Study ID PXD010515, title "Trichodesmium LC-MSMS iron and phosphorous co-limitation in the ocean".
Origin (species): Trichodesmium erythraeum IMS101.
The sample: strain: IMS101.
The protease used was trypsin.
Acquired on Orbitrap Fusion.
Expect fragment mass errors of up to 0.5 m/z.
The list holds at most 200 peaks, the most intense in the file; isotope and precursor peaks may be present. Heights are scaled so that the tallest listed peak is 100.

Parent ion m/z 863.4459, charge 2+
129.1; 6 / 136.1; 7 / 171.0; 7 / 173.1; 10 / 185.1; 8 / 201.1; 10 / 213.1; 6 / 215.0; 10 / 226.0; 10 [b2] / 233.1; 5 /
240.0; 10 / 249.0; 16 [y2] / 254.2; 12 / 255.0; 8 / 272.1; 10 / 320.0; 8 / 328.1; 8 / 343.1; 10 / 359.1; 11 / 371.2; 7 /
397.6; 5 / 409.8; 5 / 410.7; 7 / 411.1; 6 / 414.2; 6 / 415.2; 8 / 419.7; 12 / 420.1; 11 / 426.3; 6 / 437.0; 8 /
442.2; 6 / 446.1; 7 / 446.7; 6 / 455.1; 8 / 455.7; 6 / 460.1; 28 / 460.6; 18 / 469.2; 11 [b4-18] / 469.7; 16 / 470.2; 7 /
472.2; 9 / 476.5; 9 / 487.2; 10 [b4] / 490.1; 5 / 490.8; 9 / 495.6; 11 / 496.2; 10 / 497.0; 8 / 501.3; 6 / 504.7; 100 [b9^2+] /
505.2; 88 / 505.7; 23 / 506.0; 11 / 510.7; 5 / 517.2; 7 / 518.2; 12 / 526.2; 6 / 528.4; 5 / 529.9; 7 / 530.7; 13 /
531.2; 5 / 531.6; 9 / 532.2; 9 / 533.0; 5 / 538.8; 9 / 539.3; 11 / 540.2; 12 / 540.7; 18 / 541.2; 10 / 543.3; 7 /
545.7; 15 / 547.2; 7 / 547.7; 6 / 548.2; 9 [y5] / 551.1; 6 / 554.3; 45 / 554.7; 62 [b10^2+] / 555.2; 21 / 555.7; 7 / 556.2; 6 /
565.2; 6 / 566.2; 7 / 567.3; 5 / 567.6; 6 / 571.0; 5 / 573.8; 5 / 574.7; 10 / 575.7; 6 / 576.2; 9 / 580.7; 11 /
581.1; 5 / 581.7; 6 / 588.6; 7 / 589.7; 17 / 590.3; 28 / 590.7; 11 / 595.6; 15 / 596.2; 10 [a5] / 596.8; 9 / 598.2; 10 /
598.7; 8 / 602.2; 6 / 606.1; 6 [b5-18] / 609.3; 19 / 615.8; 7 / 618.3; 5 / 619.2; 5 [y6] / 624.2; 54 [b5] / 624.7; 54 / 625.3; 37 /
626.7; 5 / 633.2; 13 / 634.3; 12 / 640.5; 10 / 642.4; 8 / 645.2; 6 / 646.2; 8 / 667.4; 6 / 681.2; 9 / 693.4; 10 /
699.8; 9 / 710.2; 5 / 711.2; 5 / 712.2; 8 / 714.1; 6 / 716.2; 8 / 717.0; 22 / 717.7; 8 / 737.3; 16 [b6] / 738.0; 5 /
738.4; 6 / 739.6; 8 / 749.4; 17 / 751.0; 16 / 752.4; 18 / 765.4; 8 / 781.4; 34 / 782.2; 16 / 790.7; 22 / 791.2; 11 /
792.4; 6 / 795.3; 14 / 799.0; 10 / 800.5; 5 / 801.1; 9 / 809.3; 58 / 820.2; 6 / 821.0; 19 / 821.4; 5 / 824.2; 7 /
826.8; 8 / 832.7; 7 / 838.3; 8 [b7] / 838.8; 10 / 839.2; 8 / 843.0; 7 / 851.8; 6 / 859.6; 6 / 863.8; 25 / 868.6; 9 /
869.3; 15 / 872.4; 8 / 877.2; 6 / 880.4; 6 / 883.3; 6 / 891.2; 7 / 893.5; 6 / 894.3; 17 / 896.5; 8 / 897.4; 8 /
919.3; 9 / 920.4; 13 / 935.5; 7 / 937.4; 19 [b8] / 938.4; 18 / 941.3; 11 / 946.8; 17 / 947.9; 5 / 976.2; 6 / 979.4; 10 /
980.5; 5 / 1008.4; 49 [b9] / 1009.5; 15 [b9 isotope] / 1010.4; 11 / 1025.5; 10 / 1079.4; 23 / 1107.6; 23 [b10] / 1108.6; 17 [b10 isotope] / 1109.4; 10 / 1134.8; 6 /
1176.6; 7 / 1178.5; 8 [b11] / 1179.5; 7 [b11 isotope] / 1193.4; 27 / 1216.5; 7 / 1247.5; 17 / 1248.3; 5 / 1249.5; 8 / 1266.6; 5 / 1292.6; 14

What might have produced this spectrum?
#1 KPTC(+57.02)HITVAVASLVDD (prob. 99%)

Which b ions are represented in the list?
b2, b4, b5, b6, b7, b8, b9, b10 and b11.

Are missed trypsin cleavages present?
None.

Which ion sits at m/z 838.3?
What appears at m/z 838.3 is b7, namely the first 7 residues (KPTCHIT), charge 1+.